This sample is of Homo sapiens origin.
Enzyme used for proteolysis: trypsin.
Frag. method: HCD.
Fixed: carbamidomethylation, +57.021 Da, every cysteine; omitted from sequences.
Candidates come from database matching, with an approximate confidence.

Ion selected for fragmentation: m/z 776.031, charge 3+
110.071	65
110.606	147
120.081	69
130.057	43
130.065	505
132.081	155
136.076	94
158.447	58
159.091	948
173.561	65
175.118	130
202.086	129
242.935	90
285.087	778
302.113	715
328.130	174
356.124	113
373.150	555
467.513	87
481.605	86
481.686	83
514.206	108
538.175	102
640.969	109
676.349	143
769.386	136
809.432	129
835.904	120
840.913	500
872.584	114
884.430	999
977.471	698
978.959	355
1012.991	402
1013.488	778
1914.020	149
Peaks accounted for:
110.071: imm(H)
120.081: imm(F)
136.076: imm(Y)
159.091: imm(W)
175.118: y1
302.113: b2
373.150: b3
676.349: y10++
840.913: y14++
884.430: y15++
977.471: y16++
1012.991: y17++
1013.488: y17++ isotope
Peptide call: WDAWSGSNAYHIERLMSFR
Match probability: 90%
Other possibilities: none in contention
Intensity explained: 61%
Protein: Beta-crystallin A3 (CRYBA1, P05813)
Location: 96-114